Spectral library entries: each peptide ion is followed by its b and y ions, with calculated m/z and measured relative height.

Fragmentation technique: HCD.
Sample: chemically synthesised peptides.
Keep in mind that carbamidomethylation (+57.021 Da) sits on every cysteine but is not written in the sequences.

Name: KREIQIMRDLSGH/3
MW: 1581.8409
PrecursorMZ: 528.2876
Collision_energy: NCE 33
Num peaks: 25
156.077 999 y1
207.111 2 y4++
213.098 134 y2
264.169 5 b4++
285.203 12 b2
300.130 26 y3
328.198 10 b5++
342.675 2 y6++
384.740 8 b6++
408.195 5 y7++
413.214 16 y4
414.246 6 b3
527.330 5 b4
528.766 15 y9++
585.308 9 y10++
585.824 77 b9++
642.366 14 b10++
649.830 10 y11++
655.389 14 b5
684.342 7 y6
685.882 28 b11++
714.393 242 b12++
768.473 5 b6
815.383 7 y7
928.467 7 y8

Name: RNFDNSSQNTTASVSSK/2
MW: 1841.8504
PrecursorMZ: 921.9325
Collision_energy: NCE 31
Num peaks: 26
147.113 286 y1
234.145 501 y2
321.177 999 y3
418.220 87 b3
420.245 251 y4
507.277 413 y5
532.231 78 b9++
533.247 741 b4
578.314 260 y6
582.755 281 b10++
647.290 144 b5
679.362 182 y7
712.313 73 b13++
734.322 183 b6
780.410 77 y8
821.354 220 b7
894.453 85 y9
949.412 331 b8
1063.455 295 b9
1164.503 266 b10
1265.551 206 b11
1310.618 162 y13
1336.588 338 b12
1423.620 229 b13
1522.688 364 b14
1609.720 120 b15

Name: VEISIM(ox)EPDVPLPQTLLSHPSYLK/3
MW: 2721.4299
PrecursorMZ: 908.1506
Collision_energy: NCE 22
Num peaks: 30
147.113 22 y1
229.118 302 b2
260.197 9 y2
342.202 152 b3
429.234 164 b4
542.318 130 b5
579.830 11 y10++
607.345 61 y5
689.354 109 b6
692.385 255 y12++
744.404 38 y6
797.454 251 y14++
818.396 273 b7
831.436 65 y7
846.988 78 y15++
904.501 31 y16++
944.520 61 y8
953.028 999 y17++
1017.549 287 y18++
1030.476 17 b9
1058.553 13 b19++
1091.067 599 y19++
1129.545 61 b10
1147.609 116 y20++
1158.652 19 y10
1191.125 228 y21++
1247.667 40 y22++
1339.681 35 b12
1383.763 58 y12
1593.900 34 y14

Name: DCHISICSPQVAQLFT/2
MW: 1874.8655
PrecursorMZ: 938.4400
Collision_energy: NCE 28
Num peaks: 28
120.066 17 y1
267.134 325 y2
380.218 99 y3
413.124 229 b3
487.197 20 b8++
508.277 129 y4
526.208 316 b4
535.723 30 b9++
579.314 72 y5
599.753 611 b10++
613.240 199 b5
649.287 943 b11++
678.382 21 y6
684.805 837 b12++
726.324 194 b6
748.835 721 b13++
805.377 999 b14++
878.911 157 b15++
886.355 311 b7
903.493 146 y8
973.387 453 b8
990.525 43 y9
1070.439 22 b9
1150.556 26 y10
1198.498 299 b10
1297.566 339 b11
1368.604 234 b12
1496.662 99 b13

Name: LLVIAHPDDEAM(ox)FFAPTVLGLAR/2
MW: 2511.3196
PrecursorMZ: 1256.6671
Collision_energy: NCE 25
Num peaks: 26
175.119 149 y1
227.175 55 b2
246.156 42 y2
326.244 121 b3
416.262 74 y4
439.328 44 b4
510.365 210 b5
529.346 47 y5
647.424 999 b6
826.515 246 y8
859.504 95 b8
897.552 139 y9
974.531 179 b9
1001.988 295 y18++
1037.507 138 y19++
1044.620 75 y10
1094.049 138 y20++
1103.573 79 b10
1143.583 74 y21++
1191.688 76 y11
1409.761 53 y13
1538.804 70 y14
1615.782 58 b14
1653.830 59 y15
1686.820 47 b15
1865.910 288 y17

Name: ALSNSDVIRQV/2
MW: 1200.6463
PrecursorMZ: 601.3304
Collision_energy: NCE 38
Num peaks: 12
118.086 48 y1
185.128 327 b2
246.145 32 y2
272.160 57 b3
402.246 341 y3
515.330 393 y4
614.398 542 y5
729.425 322 y6
816.457 456 y7
930.500 305 y8
956.516 34 b9
1017.532 999 y9

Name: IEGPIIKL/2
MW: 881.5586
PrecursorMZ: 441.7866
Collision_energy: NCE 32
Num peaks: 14
132.102 120 y1
243.134 636 b2
260.197 999 y2
292.213 134 y5++
300.155 107 b3
320.723 29 y6++
373.281 495 y3
397.208 320 b4
486.365 84 y4
510.292 271 b5
583.418 182 y5
640.439 947 y6
751.471 226 b7
769.482 672 y7